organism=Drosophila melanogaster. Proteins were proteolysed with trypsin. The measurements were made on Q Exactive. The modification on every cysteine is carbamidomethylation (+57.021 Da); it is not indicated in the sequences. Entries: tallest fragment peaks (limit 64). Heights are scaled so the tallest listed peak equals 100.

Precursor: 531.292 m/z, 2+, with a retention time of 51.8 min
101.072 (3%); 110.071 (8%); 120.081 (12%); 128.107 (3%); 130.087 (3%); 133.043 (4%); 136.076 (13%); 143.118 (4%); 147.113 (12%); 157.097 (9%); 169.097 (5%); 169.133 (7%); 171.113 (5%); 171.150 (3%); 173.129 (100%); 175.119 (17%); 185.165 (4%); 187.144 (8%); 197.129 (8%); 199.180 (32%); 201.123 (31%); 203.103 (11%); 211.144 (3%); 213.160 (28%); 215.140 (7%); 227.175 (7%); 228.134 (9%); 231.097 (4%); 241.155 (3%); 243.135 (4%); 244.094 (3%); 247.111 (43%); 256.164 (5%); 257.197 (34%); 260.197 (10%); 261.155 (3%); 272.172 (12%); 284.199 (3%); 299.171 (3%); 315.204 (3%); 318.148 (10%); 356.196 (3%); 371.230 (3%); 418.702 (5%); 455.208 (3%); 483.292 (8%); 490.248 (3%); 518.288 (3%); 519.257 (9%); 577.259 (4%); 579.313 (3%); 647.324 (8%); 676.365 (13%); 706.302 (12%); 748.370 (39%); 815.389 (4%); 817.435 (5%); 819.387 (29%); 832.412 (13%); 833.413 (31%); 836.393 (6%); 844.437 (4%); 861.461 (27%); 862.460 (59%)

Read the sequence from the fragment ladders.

With a charge of 2+, the precursor at m/z 531.292 amounts to 1060.569 Da as a neutral molecule.

y ladder, starting at 19.018 for water plus a proton, read from the C-terminus:
y1 147.113: +128.095 = K
y2 260.197: +113.084 = L/I
y4 518.288: +258.091 = a gap consistent with E + E
y5 647.324: +129.036 = E
y6 748.370: +101.046 = T
y7 861.461: +113.091 = L/I
Subtracting the last y ion from MH+: 200.12 = a mass that would fit L/I + S, or T + V

Sequence with mass gaps: <200.12>LTE<258.091>LK. Read L as L or I.

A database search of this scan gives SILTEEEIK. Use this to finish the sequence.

200.12: SI, 200.116 by calculation
258.091: EE, 258.085 by calculation
Calculated mass 1060.565 Da; observed 1060.569 Da.

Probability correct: 99%
Annotation:
130.087,y_1-NH3
147.113,y_1
173.129,a_2
201.123,b_2
260.197,y_2
371.230,y_3-H2O
518.288,y_4
647.324,y_5
748.370,y_6
844.437,y_7-NH3
861.461,y_7